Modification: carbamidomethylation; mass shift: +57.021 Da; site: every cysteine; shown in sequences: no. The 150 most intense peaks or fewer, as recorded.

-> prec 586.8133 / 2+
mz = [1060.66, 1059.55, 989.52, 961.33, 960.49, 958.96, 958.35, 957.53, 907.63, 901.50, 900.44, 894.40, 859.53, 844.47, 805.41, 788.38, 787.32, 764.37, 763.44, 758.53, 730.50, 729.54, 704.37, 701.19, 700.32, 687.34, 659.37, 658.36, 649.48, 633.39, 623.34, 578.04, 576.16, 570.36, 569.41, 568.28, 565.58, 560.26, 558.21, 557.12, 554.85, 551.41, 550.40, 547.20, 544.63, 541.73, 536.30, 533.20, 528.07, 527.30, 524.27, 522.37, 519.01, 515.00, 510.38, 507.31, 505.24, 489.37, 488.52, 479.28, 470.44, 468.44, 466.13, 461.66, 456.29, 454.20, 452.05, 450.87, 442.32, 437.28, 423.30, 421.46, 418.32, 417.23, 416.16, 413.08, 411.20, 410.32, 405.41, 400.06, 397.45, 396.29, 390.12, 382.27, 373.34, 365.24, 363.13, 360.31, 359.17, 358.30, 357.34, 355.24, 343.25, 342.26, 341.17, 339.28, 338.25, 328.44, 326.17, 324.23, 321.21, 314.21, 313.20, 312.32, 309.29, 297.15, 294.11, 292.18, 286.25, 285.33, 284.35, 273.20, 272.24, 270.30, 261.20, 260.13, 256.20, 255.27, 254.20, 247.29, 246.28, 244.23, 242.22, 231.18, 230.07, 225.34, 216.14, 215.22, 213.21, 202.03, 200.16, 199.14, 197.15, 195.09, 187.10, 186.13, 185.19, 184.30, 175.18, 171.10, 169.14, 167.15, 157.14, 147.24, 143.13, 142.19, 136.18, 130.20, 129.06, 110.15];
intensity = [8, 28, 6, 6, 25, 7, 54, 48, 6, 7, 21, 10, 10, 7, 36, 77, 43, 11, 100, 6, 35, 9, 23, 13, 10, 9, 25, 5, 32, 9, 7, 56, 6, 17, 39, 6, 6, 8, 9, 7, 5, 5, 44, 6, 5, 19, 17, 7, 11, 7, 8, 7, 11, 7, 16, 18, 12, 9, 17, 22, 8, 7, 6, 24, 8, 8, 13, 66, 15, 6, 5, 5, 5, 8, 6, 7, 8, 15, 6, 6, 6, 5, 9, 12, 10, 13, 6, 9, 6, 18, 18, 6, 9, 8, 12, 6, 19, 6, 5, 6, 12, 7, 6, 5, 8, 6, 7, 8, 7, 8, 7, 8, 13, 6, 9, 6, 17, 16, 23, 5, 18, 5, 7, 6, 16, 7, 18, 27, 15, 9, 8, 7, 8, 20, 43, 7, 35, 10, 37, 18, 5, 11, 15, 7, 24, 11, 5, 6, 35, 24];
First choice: TNGHNVVIYR
How sure: very high
Modified residues: none; Chemical formula: C51H81N17O15; Mass error: +1.9 ppm; Bonds covered: 8 of 9; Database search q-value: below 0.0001; Observed mass: 1171.612 Da; Order not fixed by the main ion series: V7-I8
Explained peaks: 110.15 [imm H] | 136.18 [imm Y] | 157.14 [y1-H2O] | 175.18 [y1] | 199.14 [b2-NH3] | 216.14 [b2] | 256.20 [b3-NH3] | 321.21 [y2-NH3] | 338.25 [y2] | 382.27 [y6²⁺ or a4] | 410.32 [b4] | 450.87 [y7²⁺] | 479.28 [y8²⁺] | 524.27 [b5] | 536.30 [y9²⁺] | 550.40 [y4] | 551.41 [y4 13C] | 578.04 [prec-H2O²⁺] | 623.34 [b6] | 649.48 [y5] | 704.37 [b7-H2O] | 763.44 [y6] | 764.37 [y6 13C] | 900.44 [y7] | 901.50 [y7 13C] | 957.53 [y8]

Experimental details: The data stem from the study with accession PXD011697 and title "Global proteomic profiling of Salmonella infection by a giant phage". The sample analysed here came from Salmonella phage SPN3US. Conditions of this sample: material: cells; medium: M9CA medium with glucose. The peptides come from proteins digested with trypsin. The mass spectrometer used for acquisition was Orbitrap Fusion Lumos. Fragment tolerance: 0.5 m/z.